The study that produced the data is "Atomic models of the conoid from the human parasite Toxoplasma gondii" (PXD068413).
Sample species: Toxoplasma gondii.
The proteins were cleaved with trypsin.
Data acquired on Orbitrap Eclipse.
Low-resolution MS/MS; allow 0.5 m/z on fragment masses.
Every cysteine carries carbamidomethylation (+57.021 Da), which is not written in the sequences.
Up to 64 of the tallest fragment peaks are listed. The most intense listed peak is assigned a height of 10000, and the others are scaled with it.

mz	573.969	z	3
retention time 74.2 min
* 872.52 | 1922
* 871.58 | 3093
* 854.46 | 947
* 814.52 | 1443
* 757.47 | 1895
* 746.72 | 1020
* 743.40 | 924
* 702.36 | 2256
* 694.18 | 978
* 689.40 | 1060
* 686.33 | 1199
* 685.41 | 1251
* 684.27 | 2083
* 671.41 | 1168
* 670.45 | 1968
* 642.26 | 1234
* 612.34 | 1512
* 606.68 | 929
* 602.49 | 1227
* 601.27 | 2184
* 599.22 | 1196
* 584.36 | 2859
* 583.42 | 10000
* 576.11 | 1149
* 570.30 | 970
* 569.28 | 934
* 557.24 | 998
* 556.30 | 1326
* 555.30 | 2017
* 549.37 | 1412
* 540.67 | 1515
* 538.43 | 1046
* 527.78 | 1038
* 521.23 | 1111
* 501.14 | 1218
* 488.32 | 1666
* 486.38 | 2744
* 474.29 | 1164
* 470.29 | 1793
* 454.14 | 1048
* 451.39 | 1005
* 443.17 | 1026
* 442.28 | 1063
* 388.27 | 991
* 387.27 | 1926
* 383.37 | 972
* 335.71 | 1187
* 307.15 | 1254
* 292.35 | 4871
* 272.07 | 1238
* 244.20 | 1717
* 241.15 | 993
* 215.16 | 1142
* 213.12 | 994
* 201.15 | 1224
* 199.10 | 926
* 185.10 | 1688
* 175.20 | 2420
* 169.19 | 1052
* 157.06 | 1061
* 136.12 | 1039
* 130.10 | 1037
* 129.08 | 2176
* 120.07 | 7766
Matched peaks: immonium F = 120.07; y1 = 175.20; a2 = 185.10; b2 = 213.12; y5^2 = 292.35; y3 = 387.27; y4 = 486.38; b5 = 488.32; b12^2 = 569.28; y5 = 583.42; y5 iso1 = 584.36; b6 = 601.27; y6 = 670.45; b7 = 702.36; y7 = 757.47; y8 = 814.52; y9 = 871.58; y9 iso1 = 872.52
Call: DPSSTLTFGGSSPVIVR
Estimated confidence: 99%
Other possibilities: none found
Mods: none; Molecular formula: C75H122N20O26; Calculated monoisotopic mass: 1718.8839 Da; Intensity explained: 49%; Cleavages seen: 12 of 16; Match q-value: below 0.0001; Source protein: Uncharacterized protein (TGME49_226990, S8EXS4); Observed mass: 1718.885 Da; Order taken from the database: D1-P2, S3-T5, I15-V16